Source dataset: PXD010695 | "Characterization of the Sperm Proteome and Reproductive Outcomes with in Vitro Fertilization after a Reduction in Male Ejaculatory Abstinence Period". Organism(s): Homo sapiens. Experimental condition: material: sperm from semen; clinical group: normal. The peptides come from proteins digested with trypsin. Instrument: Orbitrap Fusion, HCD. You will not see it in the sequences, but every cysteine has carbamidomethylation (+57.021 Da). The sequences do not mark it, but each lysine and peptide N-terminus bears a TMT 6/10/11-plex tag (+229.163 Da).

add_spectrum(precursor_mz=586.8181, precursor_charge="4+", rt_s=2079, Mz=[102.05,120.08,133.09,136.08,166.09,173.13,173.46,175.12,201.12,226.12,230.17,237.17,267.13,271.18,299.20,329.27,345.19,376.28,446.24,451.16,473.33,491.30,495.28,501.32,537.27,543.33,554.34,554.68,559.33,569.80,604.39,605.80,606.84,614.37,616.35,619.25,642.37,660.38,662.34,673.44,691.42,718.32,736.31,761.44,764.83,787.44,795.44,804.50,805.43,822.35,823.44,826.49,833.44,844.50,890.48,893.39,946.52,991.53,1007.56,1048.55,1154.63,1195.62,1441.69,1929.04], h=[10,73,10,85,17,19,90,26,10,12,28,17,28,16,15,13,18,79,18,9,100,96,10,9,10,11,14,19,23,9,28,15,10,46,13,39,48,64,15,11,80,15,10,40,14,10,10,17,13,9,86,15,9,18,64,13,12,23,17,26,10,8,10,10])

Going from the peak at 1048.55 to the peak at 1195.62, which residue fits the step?
Delta = 147.07; match: phenylalanine (F) (residue mass 147.07).

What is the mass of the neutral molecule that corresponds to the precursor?
The calculation (m/z − 1.00728) × 4 returns 2343.243 Da.

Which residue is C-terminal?
Lysine (K).

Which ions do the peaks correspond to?
imm. F 120.08
imm. Y 136.08
internal-IS-28 173.13
internal-IS 201.12
internal-PAG 226.12
whole tag 230.17
y1 376.28
b2 446.24
internal-GFMD 451.16
y2 491.30
b3 559.33
y3 604.39
internal-PAGFMD 619.25
b4-18 642.37
b4 660.38
y4 691.42
a5 795.44
y5 804.50
b5-18 805.43
b5 823.44
b7 991.53
b8 1048.55
b9 1195.62
b11 1441.69

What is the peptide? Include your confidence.
TDITYPAGFMDVISIDK, probability 0.99

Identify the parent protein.
Small ribosomal subunit protein eS4, X isoform (RPS4X, P62701), residues 78 to 94.

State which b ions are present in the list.
b2, b3, b4, b5, b7, b8, b9 and b11.

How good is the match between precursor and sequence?
The error is -0.2 ppm relative to the theoretical m/z of 586.8182.

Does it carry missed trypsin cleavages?
The peptide contains none.